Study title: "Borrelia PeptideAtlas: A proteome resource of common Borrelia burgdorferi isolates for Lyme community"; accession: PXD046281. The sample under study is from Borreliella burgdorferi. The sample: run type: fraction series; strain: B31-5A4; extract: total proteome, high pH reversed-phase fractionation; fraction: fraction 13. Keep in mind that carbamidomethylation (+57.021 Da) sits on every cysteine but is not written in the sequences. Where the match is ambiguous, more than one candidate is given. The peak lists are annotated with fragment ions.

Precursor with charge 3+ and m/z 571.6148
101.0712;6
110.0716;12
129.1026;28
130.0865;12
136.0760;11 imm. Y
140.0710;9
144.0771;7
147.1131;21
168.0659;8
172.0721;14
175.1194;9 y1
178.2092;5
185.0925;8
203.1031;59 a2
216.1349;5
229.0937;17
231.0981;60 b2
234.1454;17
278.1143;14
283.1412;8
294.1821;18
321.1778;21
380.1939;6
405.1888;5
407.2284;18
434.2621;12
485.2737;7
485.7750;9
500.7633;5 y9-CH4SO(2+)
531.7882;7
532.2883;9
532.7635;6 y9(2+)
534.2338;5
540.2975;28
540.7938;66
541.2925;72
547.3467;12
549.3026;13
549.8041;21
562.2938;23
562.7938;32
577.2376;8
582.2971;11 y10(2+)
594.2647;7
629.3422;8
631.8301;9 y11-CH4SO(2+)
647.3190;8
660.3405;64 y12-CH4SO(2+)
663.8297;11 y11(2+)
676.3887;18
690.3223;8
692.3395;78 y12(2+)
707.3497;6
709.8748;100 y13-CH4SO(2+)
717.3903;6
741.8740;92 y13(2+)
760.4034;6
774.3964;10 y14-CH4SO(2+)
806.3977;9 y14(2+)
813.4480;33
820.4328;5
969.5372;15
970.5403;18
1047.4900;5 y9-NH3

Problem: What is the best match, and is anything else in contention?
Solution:
  TEVGYVGRDVESM[Oxidation]VR [almost certain, 99%]

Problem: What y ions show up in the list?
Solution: y1, y9, y10, y11, y12, y13 and y14.

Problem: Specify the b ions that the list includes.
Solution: b2.